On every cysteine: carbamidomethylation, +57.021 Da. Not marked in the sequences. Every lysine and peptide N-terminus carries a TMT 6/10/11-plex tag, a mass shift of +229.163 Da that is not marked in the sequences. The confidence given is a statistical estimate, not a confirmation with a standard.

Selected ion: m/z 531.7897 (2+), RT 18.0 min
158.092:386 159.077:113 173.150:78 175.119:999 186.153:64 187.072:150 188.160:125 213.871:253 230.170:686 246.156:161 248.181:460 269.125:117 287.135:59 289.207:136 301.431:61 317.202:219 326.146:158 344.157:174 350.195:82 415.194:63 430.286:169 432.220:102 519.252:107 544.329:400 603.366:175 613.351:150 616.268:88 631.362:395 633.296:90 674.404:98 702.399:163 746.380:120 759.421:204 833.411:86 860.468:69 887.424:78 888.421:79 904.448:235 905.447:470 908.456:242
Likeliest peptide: SLNSAGER, 0.99
Mods: only the fixed ones
Mass error: -1.9 ppm
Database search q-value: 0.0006
Source protein: Laminin subunit beta-2 (Lamb2, Q61292)
Protein positions: 1653-1660
Organism: Mus musculus
Observed mass: 1061.565 Da
Residues the ladder does not order: none
Peak annotations: 158.092 is y1-NH3 | 159.077 is int(SA) | 175.119 is y1 | 187.072 is int(GE) | 230.170 is intact tag | 287.135 is y2-NH3 | 289.207 is a1 | 317.202 is b1 | 344.157 is y3-NH3 | 415.194 is y4-NH3 | 430.286 is b2 | 432.220 is y4 | 519.252 is y5 | 544.329 is b3 | 603.366 is a4 | 613.351 is b4-H2O | 616.268 is y6-NH3 | 631.362 is b4 | 633.296 is y6 | 674.404 is a5 | 702.399 is b5 | 746.380 is y7 | 759.421 is b6

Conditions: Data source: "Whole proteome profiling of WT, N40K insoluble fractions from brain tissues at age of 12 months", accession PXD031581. In terms of species, the sample is from Mus musculus. Conditions of this sample: run type: fraction series; material: hippocampus; time: 12 months of age; extract: RIPA-insoluble fraction (8 M urea, 2% SDS); tmt mix: wild type and N40K transgenic; fraction: 32. The peptides result from digestion with trypsin. Setup: Q Exactive HF, HCD.